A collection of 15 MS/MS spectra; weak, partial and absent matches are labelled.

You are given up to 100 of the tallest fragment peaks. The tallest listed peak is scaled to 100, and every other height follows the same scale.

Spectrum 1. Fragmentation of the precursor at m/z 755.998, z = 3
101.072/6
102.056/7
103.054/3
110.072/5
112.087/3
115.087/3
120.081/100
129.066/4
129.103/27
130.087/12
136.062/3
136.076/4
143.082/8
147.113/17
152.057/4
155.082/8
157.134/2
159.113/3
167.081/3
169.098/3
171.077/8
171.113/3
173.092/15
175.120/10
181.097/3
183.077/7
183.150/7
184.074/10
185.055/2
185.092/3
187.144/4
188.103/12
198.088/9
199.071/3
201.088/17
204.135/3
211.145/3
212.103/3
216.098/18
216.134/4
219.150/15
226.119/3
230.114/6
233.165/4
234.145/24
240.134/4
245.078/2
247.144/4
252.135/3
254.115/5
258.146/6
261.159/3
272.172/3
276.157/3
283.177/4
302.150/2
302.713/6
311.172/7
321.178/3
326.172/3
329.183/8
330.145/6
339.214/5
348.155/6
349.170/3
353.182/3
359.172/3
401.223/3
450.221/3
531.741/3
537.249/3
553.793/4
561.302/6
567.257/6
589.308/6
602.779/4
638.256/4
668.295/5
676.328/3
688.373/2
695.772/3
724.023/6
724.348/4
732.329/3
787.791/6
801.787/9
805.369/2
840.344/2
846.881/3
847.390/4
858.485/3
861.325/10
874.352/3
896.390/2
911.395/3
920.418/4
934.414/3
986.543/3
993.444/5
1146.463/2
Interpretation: NTLFTQVANRNS[Phospho]GDMSTDSK 0.75; alternatively NTLFT[Phospho]QVANRNSGDMSTDSK 0.20
The doubt is over which residue is modified.
Peak assignments (best match):
mz,ion
120.081,immonium F
129.103,y1-H2O
234.145,y2
216.098,b2
147.113,y1
130.087,y1-NH3
188.103,a2
198.088,b2-H2O
329.183,b3
311.172,b3-H2O
101.072,immonium Q
668.295,y6
920.418,y17-H3PO4(2+)
216.134,y2-H2O
847.390,y16-H3PO4(2+) iso1
349.170,y3
199.071,b2-NH3
846.881,y16-H3PO4(2+)
537.249,y5
112.087,immonium R-NH3
450.221,y4
732.329,y14-H3PO4(2+)
840.344,y8

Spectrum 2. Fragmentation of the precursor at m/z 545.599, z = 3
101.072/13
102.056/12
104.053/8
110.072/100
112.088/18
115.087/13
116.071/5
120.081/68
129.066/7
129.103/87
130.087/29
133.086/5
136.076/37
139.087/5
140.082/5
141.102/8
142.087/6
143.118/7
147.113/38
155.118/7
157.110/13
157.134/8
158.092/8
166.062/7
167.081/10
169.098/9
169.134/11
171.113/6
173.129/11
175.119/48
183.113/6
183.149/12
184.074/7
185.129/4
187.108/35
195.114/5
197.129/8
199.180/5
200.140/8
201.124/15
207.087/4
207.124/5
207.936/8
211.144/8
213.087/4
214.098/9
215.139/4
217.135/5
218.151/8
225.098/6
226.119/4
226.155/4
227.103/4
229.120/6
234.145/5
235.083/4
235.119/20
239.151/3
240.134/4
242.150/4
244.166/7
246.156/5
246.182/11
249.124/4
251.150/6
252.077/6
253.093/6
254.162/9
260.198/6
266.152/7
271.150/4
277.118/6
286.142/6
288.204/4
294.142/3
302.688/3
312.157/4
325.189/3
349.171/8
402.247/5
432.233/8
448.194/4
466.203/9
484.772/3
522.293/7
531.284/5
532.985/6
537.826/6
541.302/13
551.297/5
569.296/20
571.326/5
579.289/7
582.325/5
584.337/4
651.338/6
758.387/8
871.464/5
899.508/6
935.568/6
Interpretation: RFQHPLS[Phospho]GTEGGLR 0.80; alternatively RFQHPLSGT[Phospho]EGGLR 0.20
The doubt is over which residue is modified.
Peak assignments (best match):
mz,ion
110.072,immonium H
120.081,immonium F
175.119,y1
569.296,b4
112.088,immonium R-NH3
541.302,a4
101.072,immonium Q
157.110,y1-H2O
102.056,immonium E
758.387,y8-H3PO4
158.092,y1-NH3
432.233,b3
266.152,y5(2+)
402.247,y4
871.464,y9-H3PO4
531.284,y5
288.204,y2

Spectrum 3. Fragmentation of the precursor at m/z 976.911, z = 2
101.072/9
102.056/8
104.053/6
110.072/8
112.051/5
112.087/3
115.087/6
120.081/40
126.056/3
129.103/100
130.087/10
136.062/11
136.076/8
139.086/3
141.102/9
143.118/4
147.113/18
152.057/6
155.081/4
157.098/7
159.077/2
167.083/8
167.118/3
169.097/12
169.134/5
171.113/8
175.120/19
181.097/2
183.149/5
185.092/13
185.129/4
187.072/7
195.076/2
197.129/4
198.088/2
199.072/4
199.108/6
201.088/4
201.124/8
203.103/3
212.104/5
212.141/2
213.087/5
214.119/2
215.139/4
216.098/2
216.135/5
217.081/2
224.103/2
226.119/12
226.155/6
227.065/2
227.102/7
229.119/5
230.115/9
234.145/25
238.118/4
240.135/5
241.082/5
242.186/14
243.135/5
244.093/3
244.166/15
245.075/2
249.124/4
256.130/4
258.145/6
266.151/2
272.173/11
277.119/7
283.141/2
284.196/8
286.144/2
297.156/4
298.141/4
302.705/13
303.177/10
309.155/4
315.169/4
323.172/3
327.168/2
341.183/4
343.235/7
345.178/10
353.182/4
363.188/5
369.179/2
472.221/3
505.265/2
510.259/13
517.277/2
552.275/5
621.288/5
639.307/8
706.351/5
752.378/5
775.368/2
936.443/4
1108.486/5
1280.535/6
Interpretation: LKTTMGDGDS[Phospho]DIEFESK 0.95
Intensity explained: 41%
Peak assignments:
mz,ion
129.103,y1-H2O
120.081,immonium F
234.145,y2
147.113,y1
242.186,b2
510.259,y4
130.087,y1-NH3
345.178,y3-H2O
639.307,y5
102.056,immonium E
343.235,b3
1280.535,y12-H3PO4
104.053,immonium M
621.288,y5-H2O
216.135,y2-H2O
1108.486,y10-H3PO4
752.378,y6
363.188,y3
936.443,y8-H3PO4

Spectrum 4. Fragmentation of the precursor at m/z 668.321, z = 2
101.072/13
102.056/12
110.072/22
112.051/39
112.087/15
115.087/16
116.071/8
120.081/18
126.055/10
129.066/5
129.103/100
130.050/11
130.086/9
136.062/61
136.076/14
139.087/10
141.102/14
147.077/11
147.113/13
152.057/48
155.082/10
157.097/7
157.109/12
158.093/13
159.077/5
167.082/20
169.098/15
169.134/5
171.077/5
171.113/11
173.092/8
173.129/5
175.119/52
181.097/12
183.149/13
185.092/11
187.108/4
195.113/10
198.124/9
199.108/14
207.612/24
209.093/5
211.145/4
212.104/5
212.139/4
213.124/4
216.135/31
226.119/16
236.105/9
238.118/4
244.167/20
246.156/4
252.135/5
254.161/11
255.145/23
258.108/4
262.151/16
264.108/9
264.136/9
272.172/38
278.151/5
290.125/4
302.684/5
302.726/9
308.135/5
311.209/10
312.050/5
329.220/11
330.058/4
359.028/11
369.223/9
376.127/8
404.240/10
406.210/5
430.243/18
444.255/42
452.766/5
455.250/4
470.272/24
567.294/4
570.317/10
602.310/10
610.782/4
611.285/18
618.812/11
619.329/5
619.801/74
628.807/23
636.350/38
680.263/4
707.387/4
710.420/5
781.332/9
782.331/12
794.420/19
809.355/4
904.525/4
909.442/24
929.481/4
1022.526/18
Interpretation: SKLDSAPS[Phospho]PTPR 0.98
Intensity explained: 27%
Peak assignments:
mz,ion
175.119,y1
636.350,y6-H3PO4
272.172,y2
216.135,b2
470.272,y4
909.442,y9-H3PO4
255.145,y2-NH3
794.420,y8-H3PO4
1022.526,y10-H3PO4
112.087,immonium R-NH3
199.108,b2-NH3
158.093,y1-NH3
157.109,y1-H2O
329.220,b3
254.161,y2-H2O
602.310,b6
311.209,b3-H2O
198.124,b2-H2O
619.329,parent-H3PO4(2+)
707.387,y7-H3PO4

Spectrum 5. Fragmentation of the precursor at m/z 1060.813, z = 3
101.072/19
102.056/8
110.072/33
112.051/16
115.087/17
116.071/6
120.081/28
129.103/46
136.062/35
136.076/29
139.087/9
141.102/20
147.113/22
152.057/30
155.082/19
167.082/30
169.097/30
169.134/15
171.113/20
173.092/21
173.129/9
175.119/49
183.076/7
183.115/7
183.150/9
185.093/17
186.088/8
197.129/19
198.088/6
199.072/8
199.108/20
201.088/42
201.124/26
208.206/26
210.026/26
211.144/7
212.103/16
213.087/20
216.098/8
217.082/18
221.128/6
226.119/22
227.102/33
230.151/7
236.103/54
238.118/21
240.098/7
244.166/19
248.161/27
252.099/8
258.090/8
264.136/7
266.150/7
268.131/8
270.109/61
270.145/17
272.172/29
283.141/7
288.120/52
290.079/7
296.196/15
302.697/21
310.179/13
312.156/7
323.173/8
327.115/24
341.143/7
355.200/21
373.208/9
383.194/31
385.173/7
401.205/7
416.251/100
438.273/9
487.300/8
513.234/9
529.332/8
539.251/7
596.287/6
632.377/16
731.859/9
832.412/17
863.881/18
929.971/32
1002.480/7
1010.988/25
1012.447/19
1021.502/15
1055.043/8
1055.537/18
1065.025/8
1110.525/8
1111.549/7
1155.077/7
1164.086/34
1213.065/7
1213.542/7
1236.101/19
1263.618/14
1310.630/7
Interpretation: AESLLGSPTSGGS[Phospho]PVSLSPRPSSS[Phospho]VSGSYGGR 0.15; alternatively AESLLGSPTSGGS[Phospho]PVSLS[Phospho]PRPSSSVSGSYGGR 0.15; alternatively AESLLGSPTSGGS[Phospho]PVSLSPRPSSSVS[Phospho]GSYGGR 0.10; alternatively AESLLGSPTSGGS[Phospho]PVSLSPRPSS[Phospho]SVSGSYGGR 0.10; alternatively something else 0.50
The doubt is over which residue is modified.
Peak assignments (best match):
mz,ion
270.109,b3-H2O
288.120,b3
175.119,y1
201.088,b2
929.971,y19-H3PO4(2+)
383.194,b4-H2O
136.076,immonium Y
355.200,int. LGSP
173.092,a2
513.234,y11-H3PO4(2+)
731.859,y15-H3PO4(2+)
373.208,a4
102.056,immonium E
1213.542,y24(2+)
1213.065,y25-H3PO4(2+)
401.205,b4
539.251,y5
183.076,b2-H2O
596.287,y6

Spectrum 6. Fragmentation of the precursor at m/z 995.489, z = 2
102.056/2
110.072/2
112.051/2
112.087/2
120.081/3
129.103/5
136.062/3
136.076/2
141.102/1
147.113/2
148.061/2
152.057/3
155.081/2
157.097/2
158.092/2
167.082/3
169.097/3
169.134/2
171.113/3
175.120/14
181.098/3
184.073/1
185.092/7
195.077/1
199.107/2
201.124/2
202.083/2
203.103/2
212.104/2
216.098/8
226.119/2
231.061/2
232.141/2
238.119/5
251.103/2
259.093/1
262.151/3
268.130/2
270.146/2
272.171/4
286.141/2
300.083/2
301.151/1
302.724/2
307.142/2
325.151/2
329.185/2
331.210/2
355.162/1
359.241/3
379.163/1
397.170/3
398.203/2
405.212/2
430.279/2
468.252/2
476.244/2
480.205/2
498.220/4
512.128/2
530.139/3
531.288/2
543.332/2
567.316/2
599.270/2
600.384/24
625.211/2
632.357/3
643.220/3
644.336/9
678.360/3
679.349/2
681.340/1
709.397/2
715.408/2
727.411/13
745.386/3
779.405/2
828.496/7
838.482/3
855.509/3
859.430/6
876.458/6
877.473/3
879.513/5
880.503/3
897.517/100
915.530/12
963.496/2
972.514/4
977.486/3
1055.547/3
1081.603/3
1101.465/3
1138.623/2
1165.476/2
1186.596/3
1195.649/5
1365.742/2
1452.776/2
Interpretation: TTS[Phospho]PASGLGGPGSIPSPAISR 0.35; alternatively TT[Phospho]SPASGLGGPGSIPSPAISR 0.20; alternatively TTSPAS[Phospho]GLGGPGSIPSPAISR 0.20; alternatively T[Phospho]TSPASGLGGPGSIPSPAISR 0.15
The doubt is over which residue is modified.
Peak assignments (best match):
mz,ion
175.120,y1
727.411,y7
185.092,b2-H2O
1195.649,y13
1081.603,y11
262.151,y2
1138.623,y12
158.092,y1-NH3
543.332,y5
1365.742,y15
203.103,b2
112.087,immonium R-NH3
709.397,y7-H2O
1452.776,y16
625.211,b6

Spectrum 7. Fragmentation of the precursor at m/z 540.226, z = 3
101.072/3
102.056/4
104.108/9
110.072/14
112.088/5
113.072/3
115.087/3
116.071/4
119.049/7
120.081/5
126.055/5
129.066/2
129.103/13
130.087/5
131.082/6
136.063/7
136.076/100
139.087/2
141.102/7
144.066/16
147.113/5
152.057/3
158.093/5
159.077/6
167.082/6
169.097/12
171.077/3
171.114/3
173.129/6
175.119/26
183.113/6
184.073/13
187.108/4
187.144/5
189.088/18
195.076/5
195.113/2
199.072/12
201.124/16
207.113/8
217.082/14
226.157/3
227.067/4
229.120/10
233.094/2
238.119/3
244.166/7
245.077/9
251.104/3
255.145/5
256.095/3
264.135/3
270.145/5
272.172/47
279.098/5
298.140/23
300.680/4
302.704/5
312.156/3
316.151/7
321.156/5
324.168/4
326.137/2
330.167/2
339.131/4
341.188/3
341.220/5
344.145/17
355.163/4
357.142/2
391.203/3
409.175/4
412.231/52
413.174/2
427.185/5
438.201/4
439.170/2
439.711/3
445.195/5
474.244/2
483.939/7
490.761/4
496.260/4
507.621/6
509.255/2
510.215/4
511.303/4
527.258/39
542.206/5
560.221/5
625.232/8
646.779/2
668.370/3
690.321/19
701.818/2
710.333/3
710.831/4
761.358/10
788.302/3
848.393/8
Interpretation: DTVEDISAYDAS[Phospho]PR 0.99
Intensity explained: 64%
Peak assignments:
mz,ion
136.076,immonium Y
412.231,y4-H3PO4
272.172,y2
527.258,y5-H3PO4
175.119,y1
298.140,b3-H2O
690.321,y6-H3PO4
189.088,a2
344.145,int. VED
201.124,int. TV
217.082,b2
199.072,b2-H2O
229.120,int. VE
761.358,y7-H3PO4
245.077,int. ED
848.393,y8-H3PO4
625.232,y5
316.151,b3
131.082,int. SA-CO
159.077,int. SA
173.129,int. TV-CO
183.113,int. TV-H2O
255.145,y2-NH3
279.098,int. YD
542.206,b5-H2O
445.195,b4
112.088,immonium R-NH3
158.093,y1-NH3
560.221,b5
427.185,b4-H2O
227.067,int. ED-H2O
102.056,immonium E
251.104,int. YD-CO
312.156,int. TVE-H2O
264.135,y5-H3PO4(2+)
788.302,y6
439.170,y3
330.167,int. TVE
326.137,int. VED-H2O

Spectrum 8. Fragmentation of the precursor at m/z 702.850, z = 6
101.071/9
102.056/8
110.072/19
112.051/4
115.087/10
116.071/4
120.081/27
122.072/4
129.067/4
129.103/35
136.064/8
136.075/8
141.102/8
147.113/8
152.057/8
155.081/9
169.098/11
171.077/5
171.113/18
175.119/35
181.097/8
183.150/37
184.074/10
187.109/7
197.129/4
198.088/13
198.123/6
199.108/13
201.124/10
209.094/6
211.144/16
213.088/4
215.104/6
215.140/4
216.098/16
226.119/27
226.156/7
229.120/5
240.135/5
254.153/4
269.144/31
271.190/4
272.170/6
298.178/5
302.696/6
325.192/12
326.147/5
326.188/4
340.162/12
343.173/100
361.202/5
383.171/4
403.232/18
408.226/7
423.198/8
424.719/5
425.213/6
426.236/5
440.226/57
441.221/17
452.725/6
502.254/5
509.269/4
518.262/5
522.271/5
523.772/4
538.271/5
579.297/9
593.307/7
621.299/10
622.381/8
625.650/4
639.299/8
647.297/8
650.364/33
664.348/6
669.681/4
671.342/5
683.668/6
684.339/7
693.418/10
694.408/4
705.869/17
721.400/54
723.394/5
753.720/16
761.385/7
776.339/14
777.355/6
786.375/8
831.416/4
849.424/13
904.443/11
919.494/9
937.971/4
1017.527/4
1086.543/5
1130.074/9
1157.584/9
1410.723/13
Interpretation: RADPPIAPTPQNTPLNTAPISSHAQQPGVAS[Phospho]IKEEDLDR 0.90
Intensity explained: 68%
Peak assignments:
mz,ion
343.173,b3
440.226,b4
721.400,b7
183.150,int. PI-CO
175.119,y1
650.364,b6
269.144,b5(2+)
226.119,int. PQ
110.072,immonium H
171.113,int. VA
403.232,y3
705.869,y13-H3PO4(2+)
211.144,int. PI
216.098,int. NT
776.339,y6
198.088,int. NT-H2O
1410.723,y13-H3PO4
199.108,int. PT
340.162,int. PQN
904.443,y7
169.098,int. AP
201.124,int. IS
1130.074,y21-H3PO4(2+)
919.494,b9
101.071,immonium Q
1157.584,y10-H3PO4
579.297,y10-H3PO4(2+)
155.081,int. PG
102.056,immonium E
423.198,b4-NH3
181.097,int. PT-H2O
141.102,int. AP-CO
647.297,y5
786.375,y21(3+)
593.307,int. PISSHA
198.123,int. PQ-CO
425.213,int. ISSH
452.725,y7(2+)
1086.543,y9-H3PO4
326.147,b3-NH3
361.202,b7(2+)
522.271,int. PISSH
518.262,y4
229.120,int. DL
671.342,b13-H2O(2+)
426.236,int. NTPL
298.178,int. PIS
937.971,y17-H3PO4(2+)
509.269,y8(2+)
213.088,int. DP
1017.527,y8
383.171,int. SSHA

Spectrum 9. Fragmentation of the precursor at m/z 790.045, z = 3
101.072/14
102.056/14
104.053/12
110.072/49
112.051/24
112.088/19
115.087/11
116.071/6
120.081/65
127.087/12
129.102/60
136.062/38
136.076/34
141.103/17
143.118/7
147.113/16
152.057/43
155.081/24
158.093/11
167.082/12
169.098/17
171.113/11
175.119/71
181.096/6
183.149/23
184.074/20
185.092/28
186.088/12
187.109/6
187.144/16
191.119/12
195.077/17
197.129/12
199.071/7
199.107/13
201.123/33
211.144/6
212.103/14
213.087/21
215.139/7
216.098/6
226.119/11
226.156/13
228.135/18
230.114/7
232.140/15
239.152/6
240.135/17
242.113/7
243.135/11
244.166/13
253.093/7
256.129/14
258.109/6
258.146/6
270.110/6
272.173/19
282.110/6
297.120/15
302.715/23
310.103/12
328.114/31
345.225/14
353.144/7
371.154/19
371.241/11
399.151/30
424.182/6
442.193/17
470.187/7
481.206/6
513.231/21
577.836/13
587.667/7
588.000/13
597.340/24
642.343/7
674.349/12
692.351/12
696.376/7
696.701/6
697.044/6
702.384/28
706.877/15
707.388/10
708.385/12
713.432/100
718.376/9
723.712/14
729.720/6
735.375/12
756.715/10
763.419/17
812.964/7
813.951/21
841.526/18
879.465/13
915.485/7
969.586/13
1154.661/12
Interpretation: AT[Phospho]TDAAMTLEEGQQKPTGILGR 0.75; alternatively ATT[Phospho]DAAMTLEEGQQKPTGILGR 0.25
The doubt is over which residue is modified.
Peak assignments (best match):
mz,ion
713.432,y7
175.119,y1
155.081,b2-H3PO4
513.231,b6-H3PO4
813.951,y15(2+)
371.154,b4-H3PO4
112.088,immonium R-NH3
841.526,y8
442.193,b5-H3PO4
763.419,y14(2+)
706.877,y13(2+)
232.140,y2
256.129,b3-H3PO4
101.072,immonium Q
102.056,immonium E
345.225,y3
879.465,y16(2+)
969.586,y9
577.836,y11(2+)
1154.661,y11
104.053,immonium M
158.093,y1-NH3
258.109,int. DAA

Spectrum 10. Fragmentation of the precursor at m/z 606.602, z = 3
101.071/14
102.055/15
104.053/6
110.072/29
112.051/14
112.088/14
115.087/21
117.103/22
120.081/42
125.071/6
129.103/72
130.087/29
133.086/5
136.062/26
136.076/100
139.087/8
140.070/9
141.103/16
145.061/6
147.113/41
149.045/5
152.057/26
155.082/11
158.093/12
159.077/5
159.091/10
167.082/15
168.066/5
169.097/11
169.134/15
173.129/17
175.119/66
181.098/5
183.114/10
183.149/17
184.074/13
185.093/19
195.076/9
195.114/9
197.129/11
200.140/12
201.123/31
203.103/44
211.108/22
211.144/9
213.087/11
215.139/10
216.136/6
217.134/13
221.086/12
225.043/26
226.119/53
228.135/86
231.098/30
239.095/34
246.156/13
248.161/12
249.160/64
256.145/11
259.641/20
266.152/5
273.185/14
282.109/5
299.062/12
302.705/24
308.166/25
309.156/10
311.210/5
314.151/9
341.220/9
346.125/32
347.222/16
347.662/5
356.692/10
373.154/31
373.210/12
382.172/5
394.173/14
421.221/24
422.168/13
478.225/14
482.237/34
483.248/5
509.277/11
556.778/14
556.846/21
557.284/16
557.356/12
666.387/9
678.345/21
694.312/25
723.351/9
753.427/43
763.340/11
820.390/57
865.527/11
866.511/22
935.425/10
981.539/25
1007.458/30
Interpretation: VQIPQM[Oxidation]PFS[Phospho]PDGSYR 0.99
Intensity explained: 26%
Peak assignments:
mz,ion
136.076,immonium Y
228.135,b2
175.119,y1
120.081,immonium F
482.237,y4
373.154,int. PQM[Oxidation]
1007.458,y9-H3PO4
694.312,y6
211.108,b2-NH3
112.088,immonium R-NH3
101.071,immonium Q
200.140,a2
158.093,y1-NH3
763.340,y7-H3PO4
341.220,b3
104.053,immonium M
347.662,y6(2+)
382.172,y7-H3PO4(2+)

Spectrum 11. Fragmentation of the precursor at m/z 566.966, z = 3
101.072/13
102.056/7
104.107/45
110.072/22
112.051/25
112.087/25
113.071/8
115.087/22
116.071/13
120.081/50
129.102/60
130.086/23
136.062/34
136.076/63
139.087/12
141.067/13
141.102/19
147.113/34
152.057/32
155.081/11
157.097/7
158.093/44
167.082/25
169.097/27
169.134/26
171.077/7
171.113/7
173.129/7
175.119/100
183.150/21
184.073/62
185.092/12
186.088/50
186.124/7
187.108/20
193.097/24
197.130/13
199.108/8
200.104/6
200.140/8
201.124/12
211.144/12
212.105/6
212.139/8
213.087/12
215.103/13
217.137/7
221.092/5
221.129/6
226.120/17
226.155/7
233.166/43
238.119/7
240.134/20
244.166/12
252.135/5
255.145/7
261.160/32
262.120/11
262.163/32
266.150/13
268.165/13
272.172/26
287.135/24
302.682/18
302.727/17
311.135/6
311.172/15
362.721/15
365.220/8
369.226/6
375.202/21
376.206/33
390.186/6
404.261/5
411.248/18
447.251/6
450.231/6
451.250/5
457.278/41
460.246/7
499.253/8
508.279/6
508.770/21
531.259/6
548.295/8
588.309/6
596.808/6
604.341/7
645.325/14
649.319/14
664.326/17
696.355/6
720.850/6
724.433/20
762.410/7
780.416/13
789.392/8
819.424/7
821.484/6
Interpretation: AKSET[Phospho]PIAPPAVPAAAK 0.75; alternatively AKS[Phospho]ETPIAPPAVPAAAK 0.15
The doubt is over which residue is modified.
Peak assignments (best match):
mz,ion
129.102,y1-H2O
457.278,y5
147.113,y1
130.086,y1-NH3
724.433,y8
411.248,y9(2+)
362.721,y8(2+)
201.124,y2-NH3
499.253,b5-H3PO4
200.140,b2
102.056,immonium E
821.484,y9

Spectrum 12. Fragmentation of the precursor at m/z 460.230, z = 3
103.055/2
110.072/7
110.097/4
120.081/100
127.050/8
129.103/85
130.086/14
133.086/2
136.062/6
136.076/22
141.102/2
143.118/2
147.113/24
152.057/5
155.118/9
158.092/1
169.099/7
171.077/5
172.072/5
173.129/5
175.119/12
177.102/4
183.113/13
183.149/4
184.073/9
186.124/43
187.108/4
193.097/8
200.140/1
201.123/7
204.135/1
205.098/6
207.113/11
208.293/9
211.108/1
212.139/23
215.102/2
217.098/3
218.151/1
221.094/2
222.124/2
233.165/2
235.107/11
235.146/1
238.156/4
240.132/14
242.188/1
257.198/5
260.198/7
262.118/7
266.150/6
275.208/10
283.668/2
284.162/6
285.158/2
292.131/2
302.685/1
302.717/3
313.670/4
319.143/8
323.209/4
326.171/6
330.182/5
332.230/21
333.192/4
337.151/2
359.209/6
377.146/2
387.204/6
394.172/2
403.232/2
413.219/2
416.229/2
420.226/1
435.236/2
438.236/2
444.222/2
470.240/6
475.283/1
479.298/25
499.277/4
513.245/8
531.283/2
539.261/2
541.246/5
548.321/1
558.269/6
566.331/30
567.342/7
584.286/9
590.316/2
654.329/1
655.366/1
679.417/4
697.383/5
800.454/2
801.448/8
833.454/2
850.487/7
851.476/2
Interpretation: TS[Phospho]LFGNLSFGKK 0.75; alternatively T[Phospho]SLFGNLSFGKK 0.20
The doubt is over which residue is modified.
Peak assignments (best match):
mz,ion
120.081,immonium F
129.103,y1-H2O
566.331,y5
479.298,y4
147.113,y1
332.230,y3
130.086,y1-NH3
275.208,y2
319.143,int. FGN
850.487,y8
284.162,b3-H3PO4
171.077,b2-H3PO4
257.198,y2-H2O
679.417,y6
333.192,int. FGK
499.277,y9(2+)
833.454,y8-NH3
292.131,int. SFG
283.668,y5(2+)
285.158,int. GNL
548.321,y5-H2O
420.226,int. SFGK

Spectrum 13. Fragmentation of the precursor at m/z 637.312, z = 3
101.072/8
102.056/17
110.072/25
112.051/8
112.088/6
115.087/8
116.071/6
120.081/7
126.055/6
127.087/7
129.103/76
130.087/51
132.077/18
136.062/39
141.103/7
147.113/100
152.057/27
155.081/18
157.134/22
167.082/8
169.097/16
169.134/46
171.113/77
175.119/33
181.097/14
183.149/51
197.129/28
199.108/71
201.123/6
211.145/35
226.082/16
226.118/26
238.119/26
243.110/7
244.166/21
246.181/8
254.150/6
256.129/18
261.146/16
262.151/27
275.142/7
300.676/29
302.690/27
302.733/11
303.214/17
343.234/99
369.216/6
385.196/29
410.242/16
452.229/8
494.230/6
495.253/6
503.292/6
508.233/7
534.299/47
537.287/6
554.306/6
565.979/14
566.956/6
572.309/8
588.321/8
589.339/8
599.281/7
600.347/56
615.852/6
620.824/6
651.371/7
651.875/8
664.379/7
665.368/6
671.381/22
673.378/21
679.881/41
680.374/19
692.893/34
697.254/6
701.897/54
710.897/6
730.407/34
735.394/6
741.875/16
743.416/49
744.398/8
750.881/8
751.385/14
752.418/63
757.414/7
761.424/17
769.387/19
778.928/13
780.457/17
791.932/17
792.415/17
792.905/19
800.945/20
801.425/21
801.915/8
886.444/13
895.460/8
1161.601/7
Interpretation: IPTGPAATS[Phospho]RPVS[Phospho]TAPVK 0.25; alternatively IPTGPAAT[Phospho]SRPVS[Phospho]TAPVK 0.20; alternatively IPTGPAATS[Phospho]RPVST[Phospho]APVK 0.15; alternatively IPTGPAAT[Phospho]SRPVST[Phospho]APVK 0.10; alternatively something else 0.30
The doubt is over which residue is modified.
Peak assignments (best match):
mz,ion
147.113,y1
343.234,y3
129.103,y1-H2O
130.087,y1-NH3
183.149,a2
211.145,b2
780.457,y8-H3PO4
246.181,y2
750.881,y15-H3PO4(2+)
508.233,b10-NH3(2+)
369.216,b4
112.088,immonium R-NH3

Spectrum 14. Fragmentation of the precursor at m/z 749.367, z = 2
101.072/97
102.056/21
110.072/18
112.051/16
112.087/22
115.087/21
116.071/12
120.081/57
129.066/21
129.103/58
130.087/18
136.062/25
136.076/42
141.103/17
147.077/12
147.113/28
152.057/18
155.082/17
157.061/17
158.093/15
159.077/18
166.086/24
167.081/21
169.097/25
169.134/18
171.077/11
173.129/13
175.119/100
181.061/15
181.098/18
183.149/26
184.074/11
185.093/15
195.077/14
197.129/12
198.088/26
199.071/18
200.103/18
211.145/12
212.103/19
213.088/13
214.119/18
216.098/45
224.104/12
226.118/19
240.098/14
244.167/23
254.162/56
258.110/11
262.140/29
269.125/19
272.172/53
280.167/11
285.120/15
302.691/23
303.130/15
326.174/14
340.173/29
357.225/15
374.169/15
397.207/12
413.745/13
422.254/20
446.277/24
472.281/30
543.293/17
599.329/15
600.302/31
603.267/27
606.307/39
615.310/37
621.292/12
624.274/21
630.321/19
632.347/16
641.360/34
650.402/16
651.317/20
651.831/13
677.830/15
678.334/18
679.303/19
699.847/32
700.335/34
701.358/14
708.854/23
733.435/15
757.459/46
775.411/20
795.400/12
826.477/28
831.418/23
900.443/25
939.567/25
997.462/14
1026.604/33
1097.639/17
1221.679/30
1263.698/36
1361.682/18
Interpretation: SSQASIS[Phospho]PTIASIR 0.98
Intensity explained: 22%
Peak assignments:
mz,ion
175.119,y1
101.072,immonium Q
757.459,y7
1026.604,y10-H3PO4
826.477,y8-H3PO4
939.567,y9-H3PO4
446.277,y4
112.087,immonium R-NH3
157.061,b2-H2O
1097.639,y11-H3PO4
285.120,b3-H2O
303.130,b3
158.093,y1-NH3
357.225,y3-H2O
374.169,b4
413.745,y8-H3PO4(2+)
147.077,a2

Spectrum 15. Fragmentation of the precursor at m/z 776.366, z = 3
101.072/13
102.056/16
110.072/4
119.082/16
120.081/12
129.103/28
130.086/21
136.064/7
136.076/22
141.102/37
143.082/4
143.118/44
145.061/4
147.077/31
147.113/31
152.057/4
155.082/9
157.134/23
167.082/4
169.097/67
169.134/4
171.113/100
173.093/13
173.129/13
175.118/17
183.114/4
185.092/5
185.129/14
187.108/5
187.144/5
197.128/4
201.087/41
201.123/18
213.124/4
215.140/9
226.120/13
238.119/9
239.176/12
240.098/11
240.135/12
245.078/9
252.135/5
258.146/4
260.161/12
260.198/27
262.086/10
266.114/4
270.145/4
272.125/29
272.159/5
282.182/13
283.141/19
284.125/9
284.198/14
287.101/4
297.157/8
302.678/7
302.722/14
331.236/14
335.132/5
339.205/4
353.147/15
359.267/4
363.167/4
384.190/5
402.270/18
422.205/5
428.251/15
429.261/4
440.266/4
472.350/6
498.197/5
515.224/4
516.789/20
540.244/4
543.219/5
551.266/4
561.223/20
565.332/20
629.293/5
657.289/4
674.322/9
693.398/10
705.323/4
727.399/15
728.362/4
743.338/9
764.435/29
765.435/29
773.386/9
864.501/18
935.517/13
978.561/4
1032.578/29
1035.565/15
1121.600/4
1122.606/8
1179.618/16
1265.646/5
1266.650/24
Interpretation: [Acetyl]-ASTS[Phospho]PATTNGDVAPANYDLVLK 0.50; alternatively [Acetyl]-ASTSPATT[Phospho]NGDVAPANYDLVLK 0.15; alternatively [Acetyl]-ASTSPAT[Phospho]TNGDVAPANYDLVLK 0.10; alternatively [Acetyl]-AST[Phospho]SPATTNGDVAPANYDLVLK 0.10
The doubt is over which residue is modified.
Peak assignments (best match):
mz,ion
201.087,b2
147.113,y1
1032.578,y9
129.103,y1-H2O
260.198,y2
136.076,immonium Y
130.086,y1-NH3
516.789,y9(2+)
935.517,y8
173.093,a2
284.125,b3-H2O
472.350,y4
359.267,y3

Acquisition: The sample was taken from Neurospora crassa. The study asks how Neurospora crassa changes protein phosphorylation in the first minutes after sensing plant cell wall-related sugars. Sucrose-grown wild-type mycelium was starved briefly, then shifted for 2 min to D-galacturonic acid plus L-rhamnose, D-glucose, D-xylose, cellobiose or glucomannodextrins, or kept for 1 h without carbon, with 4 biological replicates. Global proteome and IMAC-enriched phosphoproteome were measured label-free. Digestion was done with trypsin. Note that the instrument was Q Exactive.